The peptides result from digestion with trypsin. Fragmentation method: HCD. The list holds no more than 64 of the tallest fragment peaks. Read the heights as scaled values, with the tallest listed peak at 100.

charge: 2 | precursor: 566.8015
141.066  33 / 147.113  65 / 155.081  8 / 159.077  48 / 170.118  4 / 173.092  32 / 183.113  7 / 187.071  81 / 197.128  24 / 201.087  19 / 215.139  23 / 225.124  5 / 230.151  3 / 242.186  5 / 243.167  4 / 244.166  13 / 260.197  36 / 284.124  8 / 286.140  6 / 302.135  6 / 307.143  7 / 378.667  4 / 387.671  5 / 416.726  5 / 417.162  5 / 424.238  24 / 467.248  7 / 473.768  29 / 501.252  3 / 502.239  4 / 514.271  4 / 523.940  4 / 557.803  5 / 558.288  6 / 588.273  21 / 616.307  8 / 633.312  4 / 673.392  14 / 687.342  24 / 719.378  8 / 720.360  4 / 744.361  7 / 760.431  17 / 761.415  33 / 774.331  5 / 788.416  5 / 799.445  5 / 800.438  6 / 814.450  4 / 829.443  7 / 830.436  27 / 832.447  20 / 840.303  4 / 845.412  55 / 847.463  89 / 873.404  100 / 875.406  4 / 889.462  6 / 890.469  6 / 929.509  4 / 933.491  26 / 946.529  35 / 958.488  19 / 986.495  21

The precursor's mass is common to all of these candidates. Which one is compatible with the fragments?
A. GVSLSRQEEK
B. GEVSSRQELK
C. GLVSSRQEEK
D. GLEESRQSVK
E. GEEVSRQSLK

B
Count of matched b and y ions: 3 for A, 14 for B, 2 for C, 2 for D and 7 for E.

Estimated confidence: confident
Fragment matches:
- y1, 147.113
- a2, 159.077
- b2, 187.071
- y2-H2O, 242.186
- y2-NH3, 243.167
- y2, 260.197
- b3, 286.140
- y7^2, 424.238
- y8^2, 473.768
- precursor-H2O^2, 557.803
- precursor-NH3^2, 558.288
- b6, 616.307
- y5, 673.392
- b7, 744.361
- y6, 760.431
- y7-H2O, 829.443
- y7-NH3, 830.436
- a8, 845.412
- y7, 847.463
- b8, 873.404
- y8-NH3, 929.509
- y8, 946.529
- b9, 986.495